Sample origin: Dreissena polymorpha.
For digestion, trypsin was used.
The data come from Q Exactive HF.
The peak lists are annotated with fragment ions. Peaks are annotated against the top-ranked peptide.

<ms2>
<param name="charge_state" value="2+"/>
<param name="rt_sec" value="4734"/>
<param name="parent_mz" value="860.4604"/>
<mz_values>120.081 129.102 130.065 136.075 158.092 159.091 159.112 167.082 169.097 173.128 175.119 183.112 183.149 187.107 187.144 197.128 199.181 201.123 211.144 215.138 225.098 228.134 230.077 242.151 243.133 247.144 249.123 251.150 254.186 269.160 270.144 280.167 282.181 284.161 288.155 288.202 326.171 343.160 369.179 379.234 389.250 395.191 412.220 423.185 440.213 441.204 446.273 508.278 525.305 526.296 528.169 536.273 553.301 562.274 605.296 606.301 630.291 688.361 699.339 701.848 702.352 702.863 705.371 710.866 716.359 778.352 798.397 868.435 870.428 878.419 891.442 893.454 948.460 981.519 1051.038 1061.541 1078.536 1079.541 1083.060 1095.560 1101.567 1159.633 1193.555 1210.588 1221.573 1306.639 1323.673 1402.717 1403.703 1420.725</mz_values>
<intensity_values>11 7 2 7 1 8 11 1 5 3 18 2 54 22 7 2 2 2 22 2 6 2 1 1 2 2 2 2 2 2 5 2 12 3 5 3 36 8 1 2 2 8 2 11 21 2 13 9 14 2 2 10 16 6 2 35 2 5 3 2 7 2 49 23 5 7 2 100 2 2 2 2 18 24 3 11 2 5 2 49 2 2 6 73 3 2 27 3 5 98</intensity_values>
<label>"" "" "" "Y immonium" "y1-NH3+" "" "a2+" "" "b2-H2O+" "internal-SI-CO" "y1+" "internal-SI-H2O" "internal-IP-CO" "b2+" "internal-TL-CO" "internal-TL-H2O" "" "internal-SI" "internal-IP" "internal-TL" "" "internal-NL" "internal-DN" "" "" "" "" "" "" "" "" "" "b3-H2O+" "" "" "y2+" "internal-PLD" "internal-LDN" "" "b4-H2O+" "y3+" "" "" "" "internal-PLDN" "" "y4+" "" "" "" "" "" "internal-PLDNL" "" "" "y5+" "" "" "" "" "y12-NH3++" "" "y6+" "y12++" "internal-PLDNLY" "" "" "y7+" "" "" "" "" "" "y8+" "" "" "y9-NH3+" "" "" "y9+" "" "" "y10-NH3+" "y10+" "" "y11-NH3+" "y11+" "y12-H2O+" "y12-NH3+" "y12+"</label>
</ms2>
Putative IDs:
#1 VSIPLDNLYVC[+57.0215]GTLR	99%
Modifications: carbamidomethylation on C11; Formula: C76H126N20O23S; Theoretical neutral mass: 1718.9025 Da; Error: +2.2 ppm; Matched intensity: 79%; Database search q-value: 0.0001; Residues the ladder does not order: V1-S2